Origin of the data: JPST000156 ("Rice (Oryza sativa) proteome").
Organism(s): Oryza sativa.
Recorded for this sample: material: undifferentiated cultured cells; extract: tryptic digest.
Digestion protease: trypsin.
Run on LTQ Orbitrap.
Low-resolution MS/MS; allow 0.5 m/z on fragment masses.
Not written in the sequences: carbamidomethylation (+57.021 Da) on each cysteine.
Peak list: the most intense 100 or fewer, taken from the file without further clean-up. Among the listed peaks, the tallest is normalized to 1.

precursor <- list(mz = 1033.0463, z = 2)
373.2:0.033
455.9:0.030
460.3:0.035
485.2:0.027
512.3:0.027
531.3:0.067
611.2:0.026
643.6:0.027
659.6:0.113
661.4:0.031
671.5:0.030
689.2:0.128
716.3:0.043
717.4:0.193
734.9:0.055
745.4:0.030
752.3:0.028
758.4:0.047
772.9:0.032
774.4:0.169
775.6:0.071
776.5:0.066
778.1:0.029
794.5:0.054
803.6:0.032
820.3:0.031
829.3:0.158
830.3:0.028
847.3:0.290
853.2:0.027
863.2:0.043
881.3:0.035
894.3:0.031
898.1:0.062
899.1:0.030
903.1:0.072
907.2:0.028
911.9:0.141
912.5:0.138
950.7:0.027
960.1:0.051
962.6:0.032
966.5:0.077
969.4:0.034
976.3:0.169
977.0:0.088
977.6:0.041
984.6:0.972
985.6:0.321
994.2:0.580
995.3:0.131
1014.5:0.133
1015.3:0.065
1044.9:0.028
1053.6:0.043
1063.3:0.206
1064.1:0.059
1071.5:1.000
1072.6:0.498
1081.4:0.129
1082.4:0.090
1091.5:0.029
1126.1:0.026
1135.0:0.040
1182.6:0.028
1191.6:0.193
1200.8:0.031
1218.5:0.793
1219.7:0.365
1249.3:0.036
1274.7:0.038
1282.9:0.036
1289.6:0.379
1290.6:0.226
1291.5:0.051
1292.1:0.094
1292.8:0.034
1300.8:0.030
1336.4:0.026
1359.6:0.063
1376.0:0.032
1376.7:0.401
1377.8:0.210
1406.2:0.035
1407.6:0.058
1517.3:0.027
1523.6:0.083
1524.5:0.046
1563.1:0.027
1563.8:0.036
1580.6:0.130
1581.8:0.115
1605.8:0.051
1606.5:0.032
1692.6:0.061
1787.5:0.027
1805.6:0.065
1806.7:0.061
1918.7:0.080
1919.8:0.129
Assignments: y3 +LLK = 373.2; y4 +S = 460.3; y5 +A = 531.3; y7 +DQ = 774.4; y9 +PI = 984.6; y10 +S = 1071.5; y11 +F = 1218.5; y12 +A = 1289.6; y13 +S = 1376.7; y14 +F = 1523.6; y15 +G = 1580.6; y17 2+ +IE = 911.9; b4 = 485.2; b6 +GF = 689.2; b8 +SA = 847.3; b9 +F = 994.2; b10 +S = 1081.4; b15 = 1605.8; y10-H2O = 1053.6; y13-NH3 = 1359.6; y15-NH3 = 1563.8; b7-H2O = 758.4; b8-H2O = 829.3; b10-H2O = 1063.3; a6 = 661.4; y18 2+ or b9-H2O = 976.3; y9 isotope = 985.6; b9 isotope = 995.3; b10-H2O isotope = 1064.1; y10 isotope = 1072.6; b10 isotope = 1082.4; y11 isotope = 1219.7; y12 isotope = 1290.6; y13 isotope = 1377.8; y14 isotope = 1524.5
Possible peptides:
- LEIEGFSAFSPIDQASLLK | 99%
Calculated mass: 2064.0779 Da
Precursor error: +0.1 ppm
Backbone bonds with an ion: 12 of 18
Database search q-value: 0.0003
Measured neutral mass: 2064.078 Da
Stretches of unproven order: L1-E2, I3-E4, P11-I12, D13-Q14, L17-K19